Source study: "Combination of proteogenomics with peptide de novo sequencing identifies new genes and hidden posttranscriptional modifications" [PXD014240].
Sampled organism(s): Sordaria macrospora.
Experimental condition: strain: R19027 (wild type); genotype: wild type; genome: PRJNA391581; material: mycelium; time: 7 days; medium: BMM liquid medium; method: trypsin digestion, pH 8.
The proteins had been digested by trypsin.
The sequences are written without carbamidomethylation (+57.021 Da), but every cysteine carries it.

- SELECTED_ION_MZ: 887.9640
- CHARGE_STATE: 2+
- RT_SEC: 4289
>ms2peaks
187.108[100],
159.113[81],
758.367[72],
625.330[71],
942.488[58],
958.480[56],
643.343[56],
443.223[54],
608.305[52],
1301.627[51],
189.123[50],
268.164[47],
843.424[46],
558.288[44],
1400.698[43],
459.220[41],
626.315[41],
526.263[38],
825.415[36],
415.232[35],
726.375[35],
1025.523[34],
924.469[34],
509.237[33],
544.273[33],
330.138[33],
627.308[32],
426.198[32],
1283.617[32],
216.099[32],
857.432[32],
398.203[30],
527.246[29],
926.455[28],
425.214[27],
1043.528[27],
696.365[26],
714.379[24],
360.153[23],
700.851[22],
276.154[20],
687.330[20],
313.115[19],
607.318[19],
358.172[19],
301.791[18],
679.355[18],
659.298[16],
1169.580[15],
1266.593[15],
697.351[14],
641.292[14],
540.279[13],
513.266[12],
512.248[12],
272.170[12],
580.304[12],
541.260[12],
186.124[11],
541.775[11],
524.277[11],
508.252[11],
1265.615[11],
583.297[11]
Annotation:
m/z 189.123: y2
m/z 276.154: y3
m/z 216.099: b2
m/z 330.138: b4
m/z 443.223: b5
m/z 544.273: b6
m/z 643.343: b7
m/z 714.379: b8
m/z 843.424: b9
m/z 942.488: b10
m/z 1043.528: b11
m/z 1301.627: b14
m/z 1400.698: b15
m/z 313.115: b4-NH3
m/z 425.214: b5-H2O
m/z 426.198: b5-NH3
m/z 526.263: b6-H2O
m/z 527.246: b6-NH3
m/z 625.330: b7-H2O
m/z 626.315: b7-NH3
m/z 696.365: b8-H2O
m/z 697.351: b8-NH3
m/z 825.415: b9-H2O
m/z 924.469: b10-H2O
m/z 1025.523: b11-H2O
m/z 1169.580: b13-H2O
m/z 1283.617: b14-H2O
m/z 415.232: a5
m/z 159.113: int. VS-CO
m/z 187.108: int. VS
m/z 358.172: int. GSNV
m/z 360.153: int. TGSN
Proposed sequence: TNGGITVAEVTGSNVVSVA
Posterior probability: 0.99
Modified residues: none | Elemental formula: C74H127N21O29 | Calculated mass: 1773.9109 Da | Error: +1.5 ppm | Explained intensity: 61% | Bonds covered: 13 of 18 | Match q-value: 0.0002 | Protein's organism: Sordaria macrospora | Measured neutral mass: 1773.913 Da | Specificity: one end was not made by the enzyme | Order taken from the database: T1-N2, G12-N14, V18-A19